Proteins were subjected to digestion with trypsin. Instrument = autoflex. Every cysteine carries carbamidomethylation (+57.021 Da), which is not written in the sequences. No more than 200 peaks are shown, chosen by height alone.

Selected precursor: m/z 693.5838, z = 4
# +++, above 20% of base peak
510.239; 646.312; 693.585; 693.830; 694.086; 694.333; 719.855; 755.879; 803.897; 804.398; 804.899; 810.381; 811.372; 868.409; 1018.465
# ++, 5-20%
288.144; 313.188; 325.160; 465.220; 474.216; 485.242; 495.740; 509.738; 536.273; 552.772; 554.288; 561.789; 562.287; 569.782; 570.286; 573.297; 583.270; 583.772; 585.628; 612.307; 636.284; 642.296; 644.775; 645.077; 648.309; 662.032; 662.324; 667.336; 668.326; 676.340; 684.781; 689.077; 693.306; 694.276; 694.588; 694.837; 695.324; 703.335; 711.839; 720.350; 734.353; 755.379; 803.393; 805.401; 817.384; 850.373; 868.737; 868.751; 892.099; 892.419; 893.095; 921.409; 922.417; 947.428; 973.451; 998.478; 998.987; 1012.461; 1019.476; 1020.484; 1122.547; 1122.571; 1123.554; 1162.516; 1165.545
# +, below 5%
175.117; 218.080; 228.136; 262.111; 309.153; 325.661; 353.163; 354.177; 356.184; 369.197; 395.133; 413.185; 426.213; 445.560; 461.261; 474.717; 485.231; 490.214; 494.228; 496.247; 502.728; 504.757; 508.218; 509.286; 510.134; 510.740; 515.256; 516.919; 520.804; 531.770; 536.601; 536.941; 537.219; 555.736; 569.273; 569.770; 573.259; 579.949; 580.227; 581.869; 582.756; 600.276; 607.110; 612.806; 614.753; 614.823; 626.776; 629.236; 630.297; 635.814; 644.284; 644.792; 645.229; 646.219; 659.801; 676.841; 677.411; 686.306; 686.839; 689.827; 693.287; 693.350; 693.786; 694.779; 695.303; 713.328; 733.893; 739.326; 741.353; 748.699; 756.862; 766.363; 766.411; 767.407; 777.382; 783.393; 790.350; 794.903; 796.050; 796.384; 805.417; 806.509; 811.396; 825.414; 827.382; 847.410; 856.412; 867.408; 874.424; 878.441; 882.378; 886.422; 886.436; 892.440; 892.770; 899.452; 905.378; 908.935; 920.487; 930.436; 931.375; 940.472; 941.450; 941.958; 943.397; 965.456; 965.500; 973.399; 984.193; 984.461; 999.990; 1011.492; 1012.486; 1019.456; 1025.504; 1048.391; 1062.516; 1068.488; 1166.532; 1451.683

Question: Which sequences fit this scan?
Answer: PAENVHGAGGGAFPASQTPSKPASADGHR
Probability correct: 0.99

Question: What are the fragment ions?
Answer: 175.117 y1; 313.188 PSK internal; 353.163 b7(2+); 369.197 y3; 465.220 b11-H2O(2+); 474.216 b11(2+); 474.717 b11(2+) 13C; 485.231 PASQT internal; 494.228 b5-NH3; 509.738 b12(2+); 536.273 y16(3+); 552.772 y11-H2O(2+); 561.789 y11(2+); 562.287 y11(2+) 13C; 583.270 b13(2+); 583.772 b13(2+) 13C; 612.307 y12(2+); 612.806 y12(2+) 13C; 630.297 b6-H2O; 642.296 y6; 648.309 b6; 667.336 y13-H2O(2+); 676.340 y13(2+); 676.841 y13(2+) 13C; 689.077 parent-H2O(4+); 693.585 parent(4+); 693.830 parent(4+) 13C; 694.086 parent(4+) 13C2; 694.333 parent(4+) 13C3; 695.324 y7-H2O; 713.328 y7; 719.855 y14(2+); 755.379 y15(2+); 755.879 y15(2+) 13C; 766.363 b17-NH3(2+); 794.903 y16-H2O(2+); 803.897 y16(2+); 804.398 y16(2+) 13C; 804.899 y16(2+) 13C2; 805.401 y16(2+) 13C3; 810.381 y8; 825.414 y26(3+); 868.409 y27(3+); 868.737 y27(3+) 13C; 892.099 y28(3+); 892.440 y28(3+) 13C; 892.770 y28(3+) 13C2; 920.487 y9-H2O; 941.450 y19(2+); 941.958 y19(2+) 13C; 947.428 b11; 998.478 y21(2+); 998.987 y21(2+) 13C; 1018.465 b12; 1019.476 b12 13C; 1020.484 b12 13C2; 1025.504 y10; 1062.516 y23(2+); 1122.547 y24-NH3(2+); 1122.571 y11; 1165.545 b13

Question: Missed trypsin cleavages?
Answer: None were missed.

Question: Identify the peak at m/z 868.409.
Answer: The peak at m/z 868.409 is assigned to y27(3+), which represents the last 27 residues (ENVHGAGGGAFPASQTPSKPASADGHR), charge 3+.